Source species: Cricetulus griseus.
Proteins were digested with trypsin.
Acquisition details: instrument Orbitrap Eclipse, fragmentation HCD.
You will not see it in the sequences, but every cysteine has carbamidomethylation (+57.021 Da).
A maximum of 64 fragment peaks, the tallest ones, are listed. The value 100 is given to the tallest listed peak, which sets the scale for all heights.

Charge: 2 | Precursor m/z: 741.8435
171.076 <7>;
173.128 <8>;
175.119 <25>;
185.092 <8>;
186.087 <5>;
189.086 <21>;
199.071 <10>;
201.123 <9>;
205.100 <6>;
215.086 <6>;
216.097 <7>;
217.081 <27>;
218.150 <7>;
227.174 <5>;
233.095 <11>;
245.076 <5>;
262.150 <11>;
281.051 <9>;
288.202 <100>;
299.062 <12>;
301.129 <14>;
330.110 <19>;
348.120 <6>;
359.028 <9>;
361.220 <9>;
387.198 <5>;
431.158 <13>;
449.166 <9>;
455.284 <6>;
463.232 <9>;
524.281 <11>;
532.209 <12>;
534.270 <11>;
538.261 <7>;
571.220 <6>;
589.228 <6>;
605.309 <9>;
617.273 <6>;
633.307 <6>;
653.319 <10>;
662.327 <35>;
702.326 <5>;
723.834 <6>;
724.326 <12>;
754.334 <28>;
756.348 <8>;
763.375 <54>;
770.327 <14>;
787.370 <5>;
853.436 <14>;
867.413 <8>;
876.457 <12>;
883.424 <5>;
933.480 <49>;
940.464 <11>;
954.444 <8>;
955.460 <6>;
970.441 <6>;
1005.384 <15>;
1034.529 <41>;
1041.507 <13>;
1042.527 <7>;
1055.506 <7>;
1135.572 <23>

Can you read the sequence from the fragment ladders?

The neutral mass is 1481.672 Da for the 2+ precursor at m/z 741.8435.

y series, reading in from the C-terminus, initial value water plus a proton (19.018):
y2 218.150: +199.132 = a mass that would fit A + K
y4 463.232: +245.082 = a mass that would fit M + N
y5 534.270: +71.038 = A
y6 605.309: +71.039 = A
y7 662.327: +57.018 = G
y8 763.375: +101.048 = T
y9 876.457: +113.082 = L/I
y10 933.480: +57.023 = G
y11 1034.529: +101.049 = T
y12 1135.572: +101.043 = T
Subtracting the last y ion from MH+: 347.11 = an unassigned stretch

From a start of one proton (1.007), the b ions read from the N-terminal end:
b2 217.081: +216.074 = a mass that would fit D + T, or E + S
b3 348.120: +131.039 = M
b4 449.166: +101.046 = T

These singly charged ions give only part of the sequence: {216.074}MTTGLTGAA{245.082}{199.132}. Mass does not tell L from I, so L stands for either.

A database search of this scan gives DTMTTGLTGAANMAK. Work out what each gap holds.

216.074: DT, 216.075 by calculation
245.082: NM, 245.083 by calculation
199.132: AK, 199.132 by calculation
Its calculated mass is 1481.685 Da, and the precursor gives 1481.672.

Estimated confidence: 99%
What each peak is:
218.150	y2
463.232	y4
534.270	y5
605.309	y6
662.327	y7
763.375	y8
876.457	y9
933.480	y10
1034.529	y11
1135.572	y12
217.081	b2
348.120	b3
449.166	b4
201.123	y2-NH3
199.071	b2-H2O
330.110	b3-H2O
431.158	b4-H2O
532.209	b5-H2O
589.228	b6-H2O
189.086	a2
186.087	internal-AN
205.100	internal-TM-CO
215.086	internal-TM-H2O
233.095	internal-TM